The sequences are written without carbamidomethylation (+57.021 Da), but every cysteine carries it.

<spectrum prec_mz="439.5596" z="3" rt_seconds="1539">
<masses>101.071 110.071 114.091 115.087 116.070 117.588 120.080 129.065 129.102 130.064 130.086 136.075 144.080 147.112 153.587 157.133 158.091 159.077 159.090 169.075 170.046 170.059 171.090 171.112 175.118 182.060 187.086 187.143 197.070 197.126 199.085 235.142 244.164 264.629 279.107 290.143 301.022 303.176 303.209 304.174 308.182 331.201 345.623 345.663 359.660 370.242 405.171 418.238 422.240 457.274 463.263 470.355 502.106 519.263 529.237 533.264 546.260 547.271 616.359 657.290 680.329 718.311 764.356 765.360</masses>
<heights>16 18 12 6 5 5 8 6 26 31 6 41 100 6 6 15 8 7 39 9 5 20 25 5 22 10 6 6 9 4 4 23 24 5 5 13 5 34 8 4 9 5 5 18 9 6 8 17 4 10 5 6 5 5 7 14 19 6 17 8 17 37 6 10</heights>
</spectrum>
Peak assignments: 175.118 -> y1 +R, 303.176 -> y3 +GA, 546.260 -> y5 +QD, 370.242 -> b4, 457.274 -> b5 +S, 158.091 -> y1-NH3, 529.237 -> y5-NH3, 264.629 -> y5-H2O(2+), 657.290 -> y6-NH3, 101.071 -> Imm-Q, 159.090 -> Imm-W
Potential peptides:
1. KGLASWQQDGAR	0.90
Modifications: none; Formula: C56H89N19O18; Monoisotopic mass: 1315.6633 Da; Precursor error: -4.8 ppm; Bonds covered: 5 of 11; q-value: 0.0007; Measured neutral mass: 1315.657 Da; Order not shown by the fragments: K1-A4, W6-Q7, Q8-D9, G10-A11

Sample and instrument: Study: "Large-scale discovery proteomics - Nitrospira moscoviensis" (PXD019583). The sample under study is from Nitrospira moscoviensis. Recorded for this sample: run type: fraction series; strain: M-1; genome: NZ_CP011801.1; material: cells; medium: NOB mineral salts medium with nitrite; setting: membrane bioreactor, steady state; extract: soluble protein fraction, high pH reversed-phase fractionated; fraction: high pH fraction 4. Proteolysis was carried out with trypsin. MS/MS acquired on Q Exactive.